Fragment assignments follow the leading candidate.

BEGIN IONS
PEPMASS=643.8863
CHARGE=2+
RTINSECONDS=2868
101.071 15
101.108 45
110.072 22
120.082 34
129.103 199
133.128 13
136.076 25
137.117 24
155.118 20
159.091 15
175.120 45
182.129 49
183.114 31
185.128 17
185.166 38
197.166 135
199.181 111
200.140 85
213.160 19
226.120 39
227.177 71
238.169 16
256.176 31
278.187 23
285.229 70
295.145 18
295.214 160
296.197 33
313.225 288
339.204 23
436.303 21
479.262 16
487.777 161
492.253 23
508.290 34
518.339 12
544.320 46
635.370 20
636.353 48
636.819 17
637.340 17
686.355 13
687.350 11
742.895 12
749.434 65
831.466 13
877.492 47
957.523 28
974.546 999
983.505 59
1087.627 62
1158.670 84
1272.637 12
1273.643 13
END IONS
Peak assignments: 101.071 [Imm-Q], 101.108 [a1], 136.076 [Imm-Y], 175.120 [y1], 182.129 [b2-H2O], 183.114 [b2-NH3], 185.128 [internal-AI], 200.140 [b2], 226.120 [internal-PQ], 285.229 [a3], 295.214 [b3-H2O], 296.197 [b3-NH3], 313.225 [b3], 339.204 [internal-IPQ], 479.262 [y8-NH3(2+)], 487.777 [y8(2+)], 508.290 [y4], 544.320 [y9(2+)], 635.370 [parent-NH3(2+)], 636.353 [y5], 687.350 [internal-PQLQGY], 749.434 [y6], 877.492 [y7], 957.523 [y8-NH3], 974.546 [y8], 1087.627 [y9], 1158.670 [y10]
Peptide candidates:
1) KAIPQLQGYLR (prob. 99%)
Chemical formula: C59H99N17O15
Mass error: +5.7 ppm
Share of listed intensity explained: 72%
Cleavages seen: 8 of 10
Precursor neutral mass: 1285.758 Da
Order taken from the database: G8-L10

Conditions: The sample derives from Homo sapiens. Conditions of this sample: extract: whole proteome; method: triplex SILAC (light/medium/heavy), basic reversed-phase fractionation, Q Exactive; silac mix: light DMSO, medium lenalidomide 1 uM, heavy lenalidomide 10 uM; fraction: 14. Frag. method: HCD.